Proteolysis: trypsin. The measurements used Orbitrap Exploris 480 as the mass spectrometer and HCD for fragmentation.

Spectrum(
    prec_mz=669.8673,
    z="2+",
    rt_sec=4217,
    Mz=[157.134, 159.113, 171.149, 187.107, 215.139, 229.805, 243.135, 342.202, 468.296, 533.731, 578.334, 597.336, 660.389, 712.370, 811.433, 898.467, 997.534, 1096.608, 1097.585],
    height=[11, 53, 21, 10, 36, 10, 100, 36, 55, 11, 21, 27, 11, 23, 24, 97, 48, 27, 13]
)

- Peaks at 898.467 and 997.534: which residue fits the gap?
  The two peaks differ by 99.067; this matches valine (V), residue mass 99.068.

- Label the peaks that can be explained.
  y_4 468.296
y_5 597.336
y_6 712.370
y_7 811.433
y_8 898.467
y_9 997.534
y_10 1096.608
b_2 243.135
b_3 342.202
a_2 215.139
int(VS-CO) 159.113
int(VS) 187.107

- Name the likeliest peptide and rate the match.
  1. LEVVSVDEPPVR (confidence 0.99)